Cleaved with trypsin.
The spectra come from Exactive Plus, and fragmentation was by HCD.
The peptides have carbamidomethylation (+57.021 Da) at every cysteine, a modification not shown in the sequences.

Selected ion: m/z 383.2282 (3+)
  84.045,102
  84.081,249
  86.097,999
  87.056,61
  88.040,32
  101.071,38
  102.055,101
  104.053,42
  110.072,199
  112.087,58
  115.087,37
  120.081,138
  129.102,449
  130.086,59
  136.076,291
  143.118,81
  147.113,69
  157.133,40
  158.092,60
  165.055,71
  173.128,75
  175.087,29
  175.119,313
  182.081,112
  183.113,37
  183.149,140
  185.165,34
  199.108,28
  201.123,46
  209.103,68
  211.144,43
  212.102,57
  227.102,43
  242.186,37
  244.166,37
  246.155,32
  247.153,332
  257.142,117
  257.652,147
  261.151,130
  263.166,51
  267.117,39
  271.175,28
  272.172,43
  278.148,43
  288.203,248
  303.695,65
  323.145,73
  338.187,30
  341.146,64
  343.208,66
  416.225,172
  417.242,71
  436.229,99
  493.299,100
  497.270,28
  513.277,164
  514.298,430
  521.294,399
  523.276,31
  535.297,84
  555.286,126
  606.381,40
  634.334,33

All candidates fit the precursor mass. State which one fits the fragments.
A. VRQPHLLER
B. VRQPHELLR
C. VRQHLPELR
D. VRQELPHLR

(C)

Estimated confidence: 99%
Interpreted peaks: 175.119 y1; 288.203 y2; 417.242 y3; 514.298 y4; 257.652 y4^2; 521.294 b4; 261.151 b4^2; 158.092 y1-NH3; 271.175 y2-NH3; 497.270 y4-NH3; 120.081 b2-NH3^2; 493.299 a4; 183.149 internal LP-CO; 199.108 internal PE-CO; 211.144 internal LP; 227.102 internal PE; 84.045 imm(E-H2O); 86.097 imm(L/I); 101.071 imm(Q); 102.055 imm(E); 110.072 imm(H); 112.087 imm(R-NH3)